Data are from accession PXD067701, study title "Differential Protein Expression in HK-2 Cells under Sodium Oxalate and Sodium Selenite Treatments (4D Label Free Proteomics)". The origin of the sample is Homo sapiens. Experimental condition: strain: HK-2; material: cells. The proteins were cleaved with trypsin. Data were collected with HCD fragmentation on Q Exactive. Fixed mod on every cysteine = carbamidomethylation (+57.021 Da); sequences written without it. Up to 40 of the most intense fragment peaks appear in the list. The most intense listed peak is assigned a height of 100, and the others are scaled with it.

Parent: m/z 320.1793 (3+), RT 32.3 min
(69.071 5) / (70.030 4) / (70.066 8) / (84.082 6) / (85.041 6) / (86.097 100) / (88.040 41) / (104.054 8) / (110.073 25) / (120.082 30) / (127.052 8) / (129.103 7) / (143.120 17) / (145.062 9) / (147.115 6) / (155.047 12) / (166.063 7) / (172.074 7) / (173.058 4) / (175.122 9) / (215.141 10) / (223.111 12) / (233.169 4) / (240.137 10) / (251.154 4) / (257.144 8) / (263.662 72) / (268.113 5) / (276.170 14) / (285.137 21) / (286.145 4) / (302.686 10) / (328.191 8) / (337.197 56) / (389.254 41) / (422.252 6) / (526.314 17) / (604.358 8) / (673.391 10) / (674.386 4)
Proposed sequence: DGIFHLTR, very high
Calculated mass: 957.5032 Da
Precursor error: +13.4 ppm
Bonds covered: 7 of 7
Protein match: Obg-like ATPase 1 (OLA1, Q9NTK5)
Neutral mass: 957.516 Da
Termini: one end was not made by the enzyme
Residues the ladder does not order: none
Fragment assignments:
- y1, 175.122
- y2, 276.170
- y3, 389.254
- y4, 526.314
- y4++, 263.662
- y5, 673.391
- y5++, 337.197
- y7++, 422.252
- b2, 173.058
- b3, 286.145
- y5-H2O++, 328.191
- b2-H2O, 155.047
- a1, 88.040
- a2, 145.062
- int LT, 215.141
- int HL, 251.154
- int FH-CO, 257.144
- int FH, 285.137
- L/I immonium, 86.097
- H immonium, 110.073
- F immonium, 120.082